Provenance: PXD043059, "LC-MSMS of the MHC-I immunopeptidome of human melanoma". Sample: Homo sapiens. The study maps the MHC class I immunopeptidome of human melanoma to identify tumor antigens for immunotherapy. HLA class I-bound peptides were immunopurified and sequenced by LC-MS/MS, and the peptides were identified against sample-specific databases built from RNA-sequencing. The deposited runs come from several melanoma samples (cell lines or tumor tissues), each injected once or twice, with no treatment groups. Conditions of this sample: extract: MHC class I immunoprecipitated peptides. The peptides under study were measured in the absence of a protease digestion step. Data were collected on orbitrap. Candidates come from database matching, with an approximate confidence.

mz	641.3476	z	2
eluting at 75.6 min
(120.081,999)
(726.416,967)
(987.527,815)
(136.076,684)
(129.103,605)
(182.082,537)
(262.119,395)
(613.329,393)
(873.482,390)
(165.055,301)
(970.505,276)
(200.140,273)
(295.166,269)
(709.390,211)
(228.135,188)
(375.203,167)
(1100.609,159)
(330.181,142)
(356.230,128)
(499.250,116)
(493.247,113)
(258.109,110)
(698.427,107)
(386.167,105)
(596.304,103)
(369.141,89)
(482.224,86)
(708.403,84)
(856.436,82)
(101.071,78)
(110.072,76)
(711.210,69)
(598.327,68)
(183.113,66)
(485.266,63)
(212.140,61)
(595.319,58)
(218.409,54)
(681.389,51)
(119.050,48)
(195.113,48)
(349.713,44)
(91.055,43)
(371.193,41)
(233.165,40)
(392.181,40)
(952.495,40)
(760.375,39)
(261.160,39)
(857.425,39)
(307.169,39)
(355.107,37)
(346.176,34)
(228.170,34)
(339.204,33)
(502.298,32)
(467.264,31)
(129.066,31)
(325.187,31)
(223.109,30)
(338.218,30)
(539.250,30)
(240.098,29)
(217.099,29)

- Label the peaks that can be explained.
  182.082 -> y1 +Y, 295.166 -> y2 +L, 228.170 -> b2 +KV, 356.230 -> b3 +Q, 613.329 -> b5 +EQ, 307.169 -> b5++, 726.416 -> b6 +I, 873.482 -> b7 +F, 987.527 -> b8 +N, 1100.609 -> b9 +L, 392.181 -> y3-NH3, 539.250 -> y4-NH3, 338.218 -> b3-H2O, 339.204 -> b3-NH3, 467.264 -> b4-H2O, 595.319 -> b5-H2O, 596.304 -> b5-NH3, 708.403 -> b6-H2O, 709.390 -> b6-NH3, 970.505 -> b8-NH3, 200.140 -> internal VQ-CO, 228.135 -> internal VQ, 233.165 -> internal IF-CO, 240.098 -> internal QE-H2O, 258.109 -> internal QE, 261.160 -> internal IF, 262.119 -> internal FN, 371.193 -> internal EQI, 375.203 -> internal IFN, 386.167 -> internal QEQ, 499.250 -> internal QEQI, 101.071 -> imm Q, 120.081 -> imm F, 136.076 -> imm Y

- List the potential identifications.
  #1 KVQEQIFNLY (0.99)

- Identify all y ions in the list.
  y1 and y2.

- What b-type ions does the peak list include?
  b2, b3, b5, b6, b7, b8 and b9.

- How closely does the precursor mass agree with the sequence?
  The computed m/z is 641.3455; the error is therefore +3.2 ppm.

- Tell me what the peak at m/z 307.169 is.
  At m/z 307.169 the ion is b5++, which denotes the first 5 residues (KVQEQ), charge 2+.